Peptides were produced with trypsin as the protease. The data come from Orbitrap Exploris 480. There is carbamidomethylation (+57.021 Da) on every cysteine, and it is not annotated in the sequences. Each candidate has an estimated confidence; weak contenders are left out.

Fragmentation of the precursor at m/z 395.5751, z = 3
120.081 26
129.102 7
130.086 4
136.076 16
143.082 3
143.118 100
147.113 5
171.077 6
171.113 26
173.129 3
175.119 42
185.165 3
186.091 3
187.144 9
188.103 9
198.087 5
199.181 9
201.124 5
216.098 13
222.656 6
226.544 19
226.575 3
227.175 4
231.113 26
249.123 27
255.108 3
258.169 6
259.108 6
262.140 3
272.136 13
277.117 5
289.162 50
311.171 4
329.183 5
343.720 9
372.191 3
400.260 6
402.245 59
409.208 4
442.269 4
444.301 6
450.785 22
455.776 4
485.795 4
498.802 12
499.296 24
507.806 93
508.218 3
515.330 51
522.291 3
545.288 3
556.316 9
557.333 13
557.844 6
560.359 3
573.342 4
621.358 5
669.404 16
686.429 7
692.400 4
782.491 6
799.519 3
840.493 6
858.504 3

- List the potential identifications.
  {"AVNTLLEIRR": "very strong"}

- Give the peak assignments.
  143.118 a2, 171.113 b2, 175.119 y1, 188.103 internal NT-CO, 198.087 internal NT-H2O, 199.181 internal LL-CO, 216.098 internal NT, 222.656 y3^2, 227.175 internal LL, 311.171 internal NTL-H2O, 329.183 internal NTL, 343.720 y5^2, 400.260 y6^2, 442.269 y7-NH3^2, 444.301 y3, 450.785 y7^2, 498.802 y8-H2O^2, 499.296 b5, 507.806 y8^2, 556.316 y4-NH3, 557.333 y9^2, 573.342 y4, 669.404 y5-NH3, 686.429 y5, 782.491 y6-NH3, 799.519 y6

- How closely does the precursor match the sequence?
  From the calculated m/z, 395.5752, an error of -0.2 ppm follows.

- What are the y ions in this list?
  y1, y3, y4, y5, y6, y7, y8 and y9.

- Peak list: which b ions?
  b2 and b5.

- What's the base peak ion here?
  That peak, m/z 143.118, is a2: the first 2 residues (AV), charge 1+, minus CO.